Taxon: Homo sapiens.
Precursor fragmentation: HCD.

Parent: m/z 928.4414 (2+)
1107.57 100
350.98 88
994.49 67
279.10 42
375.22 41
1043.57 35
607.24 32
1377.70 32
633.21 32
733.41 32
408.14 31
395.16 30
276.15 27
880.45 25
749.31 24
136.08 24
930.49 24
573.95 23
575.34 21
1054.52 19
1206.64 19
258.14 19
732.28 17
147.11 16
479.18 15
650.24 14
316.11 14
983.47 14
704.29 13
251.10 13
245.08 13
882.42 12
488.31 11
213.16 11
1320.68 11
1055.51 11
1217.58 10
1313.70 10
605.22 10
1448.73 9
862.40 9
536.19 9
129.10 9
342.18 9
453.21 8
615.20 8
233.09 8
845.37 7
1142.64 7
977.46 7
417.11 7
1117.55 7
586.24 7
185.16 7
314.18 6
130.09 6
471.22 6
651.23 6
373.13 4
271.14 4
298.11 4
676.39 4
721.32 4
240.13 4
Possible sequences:
* YDEAGNVLNM[+15.9949]GTSIVEK, firm
PTMs: oxidation on M10 | Theoretical neutral mass: 1854.8669 Da | Mass error: +0.7 ppm | Explained intensity: 72% | Protein: Beta,beta-carotene 15,15'-dioxygenase (BCO1, Q9HAY6) | Residues: 175-191 | Organism: Homo sapiens | Residues the ladder does not order: Y1-D2
Fragment ions:
y1-H2O: 129.10
y1-NH3: 130.09
imm. Y: 136.08
y1: 147.11
VL-CO internal: 185.16
VL internal: 213.16
DE internal: 245.08
a2: 251.10
y2-H2O: 258.14
GNV internal: 271.14
y2: 276.15
b2: 279.10
DEA-H2O internal: 298.11
DEA internal: 316.11
AGNV internal: 342.18
DEAG internal: 373.13
y3: 375.22
b3: 408.14
b4: 479.18
y4: 488.31
b5: 536.19
y5: 575.34
b6-NH3: 633.21
b6: 650.24
y6: 676.39
a7: 721.32
b7-NH3: 732.28
y7: 733.41
b7: 749.31
b8-NH3: 845.37
b8: 862.40
y8: 880.45
y9-CH4SO: 930.49
y9-NH3: 977.46
y9: 994.49
y10-CH4SO: 1043.57
y10: 1107.57
y11-CH4SO: 1142.64
y11: 1206.64
y13-CH4SO: 1313.70
y12: 1320.68
y13: 1377.70
y14: 1448.73